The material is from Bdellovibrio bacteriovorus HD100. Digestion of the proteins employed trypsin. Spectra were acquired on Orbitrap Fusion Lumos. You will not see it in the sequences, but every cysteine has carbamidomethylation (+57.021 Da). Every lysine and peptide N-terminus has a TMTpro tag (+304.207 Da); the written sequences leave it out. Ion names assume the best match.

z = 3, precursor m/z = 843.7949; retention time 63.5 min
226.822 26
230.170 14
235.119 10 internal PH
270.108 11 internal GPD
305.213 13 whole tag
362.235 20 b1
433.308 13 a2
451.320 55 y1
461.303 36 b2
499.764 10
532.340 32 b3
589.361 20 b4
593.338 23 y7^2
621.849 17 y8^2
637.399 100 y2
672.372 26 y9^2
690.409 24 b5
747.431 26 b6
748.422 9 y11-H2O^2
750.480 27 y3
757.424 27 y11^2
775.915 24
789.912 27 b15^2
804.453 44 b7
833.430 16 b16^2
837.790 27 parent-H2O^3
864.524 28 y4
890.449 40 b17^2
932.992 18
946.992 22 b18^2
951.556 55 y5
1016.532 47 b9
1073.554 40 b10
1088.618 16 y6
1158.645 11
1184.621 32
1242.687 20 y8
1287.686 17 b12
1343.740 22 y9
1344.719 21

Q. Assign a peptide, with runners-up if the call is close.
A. GVAGTGGPDGITGPHSNIWK
Probability: 0.99

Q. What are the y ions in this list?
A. y1, y2, y3, y4, y5, y6, y7, y8, y9 and y11.

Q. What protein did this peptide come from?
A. Uncharacterized protein (Bd0523, Q6MQE7), residues 495 to 514.

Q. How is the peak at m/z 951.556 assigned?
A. m/z 951.556 represents y5, namely the last 5 residues (SNIWK), charge 1+.

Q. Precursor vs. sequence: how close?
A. Against the calculated m/z of 843.7950, the error is -0.2 ppm.